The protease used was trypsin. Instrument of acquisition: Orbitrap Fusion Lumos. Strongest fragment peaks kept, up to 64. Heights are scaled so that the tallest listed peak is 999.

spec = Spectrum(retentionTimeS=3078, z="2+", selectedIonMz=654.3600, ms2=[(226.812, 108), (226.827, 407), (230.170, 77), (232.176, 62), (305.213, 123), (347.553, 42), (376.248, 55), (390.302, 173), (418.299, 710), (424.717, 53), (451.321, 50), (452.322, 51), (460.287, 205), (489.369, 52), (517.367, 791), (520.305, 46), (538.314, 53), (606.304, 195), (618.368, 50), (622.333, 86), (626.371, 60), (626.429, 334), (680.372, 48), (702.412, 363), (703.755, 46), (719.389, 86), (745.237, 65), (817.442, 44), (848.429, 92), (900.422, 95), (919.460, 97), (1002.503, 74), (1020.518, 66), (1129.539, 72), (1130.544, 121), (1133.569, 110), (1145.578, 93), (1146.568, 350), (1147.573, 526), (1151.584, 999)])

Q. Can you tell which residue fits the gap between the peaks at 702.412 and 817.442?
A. A difference of 115.030 is observed; it matches aspartate (D), residue mass 115.027.

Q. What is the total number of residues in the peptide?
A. It contains 9 residues.

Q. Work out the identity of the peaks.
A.
460.287 → y4
702.412 → y6
817.442 → y7
606.304 → b3
719.389 → b4
848.429 → b5
919.460 → b6
1020.518 → b7
1002.503 → b7-H2O
305.213 → whole tag

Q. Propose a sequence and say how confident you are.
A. [TMTpro]-GEDLEATIR
Posterior probability: 0.99

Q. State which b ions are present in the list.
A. b3, b4, b5, b6 and b7.

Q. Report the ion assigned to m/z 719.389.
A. m/z 719.389 corresponds to b4, i.e. the first 4 residues (GEDL), charge 1+.

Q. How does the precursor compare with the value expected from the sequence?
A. m/z calculated: 654.3599. Resulting error: +0.1 ppm.

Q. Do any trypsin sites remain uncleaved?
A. Missed cleavages: none.